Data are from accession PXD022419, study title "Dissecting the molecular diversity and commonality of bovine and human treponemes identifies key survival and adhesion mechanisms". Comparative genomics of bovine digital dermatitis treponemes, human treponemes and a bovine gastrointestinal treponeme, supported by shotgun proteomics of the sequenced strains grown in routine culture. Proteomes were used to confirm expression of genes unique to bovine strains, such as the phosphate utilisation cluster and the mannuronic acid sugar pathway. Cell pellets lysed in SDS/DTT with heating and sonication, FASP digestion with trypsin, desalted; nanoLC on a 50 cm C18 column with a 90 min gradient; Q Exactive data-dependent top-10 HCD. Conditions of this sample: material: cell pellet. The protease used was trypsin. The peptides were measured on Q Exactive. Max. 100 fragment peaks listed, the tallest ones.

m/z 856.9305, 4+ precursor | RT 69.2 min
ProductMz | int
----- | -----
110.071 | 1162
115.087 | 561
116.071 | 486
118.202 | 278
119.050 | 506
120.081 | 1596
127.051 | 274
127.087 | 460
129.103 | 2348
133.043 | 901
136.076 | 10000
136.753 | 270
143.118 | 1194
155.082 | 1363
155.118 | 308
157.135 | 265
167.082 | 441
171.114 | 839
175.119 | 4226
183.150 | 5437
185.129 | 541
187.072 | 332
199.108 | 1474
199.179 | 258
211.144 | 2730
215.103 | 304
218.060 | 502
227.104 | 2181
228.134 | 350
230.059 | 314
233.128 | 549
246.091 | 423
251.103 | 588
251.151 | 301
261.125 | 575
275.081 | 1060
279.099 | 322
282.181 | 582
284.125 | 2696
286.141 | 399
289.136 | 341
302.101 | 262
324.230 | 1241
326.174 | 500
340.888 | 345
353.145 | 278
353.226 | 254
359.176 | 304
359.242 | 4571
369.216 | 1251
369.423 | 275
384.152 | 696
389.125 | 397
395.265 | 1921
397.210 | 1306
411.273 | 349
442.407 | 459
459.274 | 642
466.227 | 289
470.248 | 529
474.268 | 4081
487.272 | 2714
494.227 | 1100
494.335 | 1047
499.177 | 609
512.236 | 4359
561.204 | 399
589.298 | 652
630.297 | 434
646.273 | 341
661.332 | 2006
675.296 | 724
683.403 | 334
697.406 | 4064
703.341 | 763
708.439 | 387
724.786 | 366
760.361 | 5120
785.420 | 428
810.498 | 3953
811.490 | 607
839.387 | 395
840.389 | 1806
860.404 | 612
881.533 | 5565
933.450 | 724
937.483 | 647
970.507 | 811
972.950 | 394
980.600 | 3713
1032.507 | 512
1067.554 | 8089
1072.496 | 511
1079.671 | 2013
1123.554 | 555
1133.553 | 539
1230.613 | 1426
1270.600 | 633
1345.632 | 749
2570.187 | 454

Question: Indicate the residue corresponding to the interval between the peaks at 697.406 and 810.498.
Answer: It works out to 113.092, which fits leucine or isoleucine (L/I) (residue mass 113.084).

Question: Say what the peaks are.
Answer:
Y immonium	136.08
y10	1067.55
b8	881.53
internal IP-CO	183.15
y7	760.36
y3	359.24
internal PEGID	512.24
y1	175.12
y4	474.27
b6	697.41
b7	810.50
b9	980.60
internal IP	211.14
b4	487.27
internal PEG	284.13
internal PE	227.10
b10	1079.67
internal PIIA	395.27
y8-NH3	840.39
internal PE-CO	199.11
y11	1230.61
internal PG	155.08
internal PEGI	397.21
internal IPI	324.23
internal AV-CO	143.12
internal NC[Carbamidomethyl]	275.08
internal PIIAV	494.34
C(cam) immonium	133.04
internal AV	171.11
y9	970.51
y6	703.34
y12	1345.63
internal PGND	384.15
y5	589.30
a4	459.27
internal PGNDD	499.18
internal DY-CO	251.10
internal YP	261.13
internal YP-CO	233.13
internal IA	185.13
b4-NH3	470.25
internal PG-CO	127.09
b14^2+	785.42
internal MN	246.09
internal GID	286.14
internal NC[Carbamidomethyl]N	389.13
internal NI	228.13
internal EG	187.07
internal DY	279.10
internal VD	215.10
internal MNI	359.18
internal IA-CO	157.14
internal DDA	302.10

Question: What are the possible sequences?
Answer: KMNIPIIAVVDTNC[Carbamidomethyl]NPEGIDYPIPGNDDAIR
Confidence: 99%
Close rivals: -

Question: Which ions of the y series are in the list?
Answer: y1, y3, y4, y5, y6, y7, y9, y10, y11 and y12.

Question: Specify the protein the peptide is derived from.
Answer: Small ribosomal subunit protein uS2 (rpsB, A0A0B7GX46, Treponema phagedenis), residues 178 to 208.

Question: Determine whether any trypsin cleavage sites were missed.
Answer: Missed sites: 1, after K1.

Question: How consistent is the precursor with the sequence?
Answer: The expected m/z is 856.9273, making the error +3.7 ppm.